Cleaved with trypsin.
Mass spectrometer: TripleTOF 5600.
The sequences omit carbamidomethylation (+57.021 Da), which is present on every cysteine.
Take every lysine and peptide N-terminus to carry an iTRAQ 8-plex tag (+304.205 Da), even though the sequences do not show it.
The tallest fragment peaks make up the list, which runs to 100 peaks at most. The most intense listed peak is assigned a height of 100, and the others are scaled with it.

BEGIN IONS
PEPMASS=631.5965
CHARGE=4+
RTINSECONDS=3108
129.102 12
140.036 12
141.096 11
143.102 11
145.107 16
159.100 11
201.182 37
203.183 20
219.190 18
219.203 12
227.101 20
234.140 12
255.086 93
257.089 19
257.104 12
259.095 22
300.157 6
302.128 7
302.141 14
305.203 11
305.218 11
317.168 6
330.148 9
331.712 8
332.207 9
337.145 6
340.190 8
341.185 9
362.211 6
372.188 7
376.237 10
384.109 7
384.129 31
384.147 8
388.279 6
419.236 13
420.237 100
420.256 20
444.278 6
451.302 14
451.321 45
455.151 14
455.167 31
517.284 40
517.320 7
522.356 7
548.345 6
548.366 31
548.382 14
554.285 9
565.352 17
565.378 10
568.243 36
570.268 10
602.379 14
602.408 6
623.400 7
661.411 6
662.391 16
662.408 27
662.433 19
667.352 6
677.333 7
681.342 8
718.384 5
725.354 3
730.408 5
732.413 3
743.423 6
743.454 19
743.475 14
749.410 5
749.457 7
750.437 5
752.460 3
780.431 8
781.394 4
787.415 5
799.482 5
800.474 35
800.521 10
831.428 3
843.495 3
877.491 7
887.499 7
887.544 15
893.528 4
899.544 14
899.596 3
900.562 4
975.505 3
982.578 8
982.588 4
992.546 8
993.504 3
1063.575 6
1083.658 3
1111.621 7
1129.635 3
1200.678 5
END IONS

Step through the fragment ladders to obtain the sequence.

The precursor m/z of 631.5965 at charge 4+ translates to a neutral mass of 2522.357 Da.

Start at 19.018 (water plus a proton) and follow the y series from the C-terminus:
y1 451.321: +432.303 = K(+304.21)
y2 565.352: +114.031 = N
y3 662.408: +97.056 = P
y4 749.457: +87.049 = S
y6 992.546: +243.089 = possibly D + Q, or E + N, or G + W
y7 1063.575: +71.029 = A
Gap from the last y ion to MH+: 1459.79 = an unread stretch

The b ions, taken from the N-terminus, build up from a proton (1.007):
b1 420.237: +419.230 = D with the terminal +304.21
b2 517.284: +97.047 = P
b4 743.454: +226.170 = a gap consistent with L/I + L/I
b5 800.474: +57.020 = G
b6 899.544: +99.070 = V
b8 1129.635: +230.091 = possibly E + T, or M + V
b9 1200.678: +71.043 = A

Joining the ladders at b 1200.678 and y 1063.575: 260.12 = possibly L/I + M(+15.99), or P + Y

Combined: DP[gap 226.170]GV[gap 230.091]A[gap 260.12]A[gap 243.089]SPNK. These steps give only the mass of each gap.

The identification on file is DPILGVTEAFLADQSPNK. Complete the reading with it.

Gap 226.170 -> IL (226.168)
Gap 230.091 -> TE (230.090)
Gap 260.12 -> FL (260.152)
Gap 243.089 -> DQ (243.086)
Its calculated mass is 2522.384 Da, and the precursor gives 2522.357.

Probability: 99%
Ion assignments: 331.712 (y3^2), 420.237 (b1), 451.321 (y1), 517.284 (b2), 548.345 (y2-NH3), 565.352 (y2), 602.379 (a3), 662.408 (y3), 732.413 (y4-NH3), 743.454 (b4), 749.457 (y4), 800.474 (b5), 877.491 (y5), 899.544 (b6), 975.505 (y6-NH3), 982.588 (b7-H2O), 992.546 (y6), 1063.575 (y7), 1111.621 (b8-H2O), 1129.635 (b8), 1200.678 (b9)